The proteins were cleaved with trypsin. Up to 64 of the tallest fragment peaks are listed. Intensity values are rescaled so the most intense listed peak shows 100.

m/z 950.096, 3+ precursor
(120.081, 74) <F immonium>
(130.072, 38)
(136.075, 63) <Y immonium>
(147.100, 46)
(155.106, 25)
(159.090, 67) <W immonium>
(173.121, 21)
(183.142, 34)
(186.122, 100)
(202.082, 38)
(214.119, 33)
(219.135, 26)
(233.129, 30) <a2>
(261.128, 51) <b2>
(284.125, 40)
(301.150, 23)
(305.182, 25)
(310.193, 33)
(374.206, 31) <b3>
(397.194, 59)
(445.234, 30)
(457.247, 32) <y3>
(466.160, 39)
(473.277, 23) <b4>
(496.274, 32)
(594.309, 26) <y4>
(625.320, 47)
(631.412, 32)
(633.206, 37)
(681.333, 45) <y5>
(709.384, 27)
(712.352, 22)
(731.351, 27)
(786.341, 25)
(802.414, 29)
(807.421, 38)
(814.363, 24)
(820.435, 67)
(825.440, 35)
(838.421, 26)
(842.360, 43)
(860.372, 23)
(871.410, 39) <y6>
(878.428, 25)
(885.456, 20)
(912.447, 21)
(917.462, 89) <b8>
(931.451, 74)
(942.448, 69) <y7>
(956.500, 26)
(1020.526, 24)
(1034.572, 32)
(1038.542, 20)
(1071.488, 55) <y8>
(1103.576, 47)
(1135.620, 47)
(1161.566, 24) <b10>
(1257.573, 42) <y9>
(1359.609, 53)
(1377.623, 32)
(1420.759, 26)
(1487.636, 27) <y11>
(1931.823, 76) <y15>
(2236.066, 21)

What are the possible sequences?
YPIVSIEDPFAEDDWEAW[+3.9949]SHFYK (prob. 90%)

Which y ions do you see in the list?
y3, y4, y5, y6, y7, y8, y9, y11 and y15.

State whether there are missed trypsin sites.
None.

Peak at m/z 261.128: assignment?
m/z 261.128 = b2; the first 2 residues (YP), charge 1+.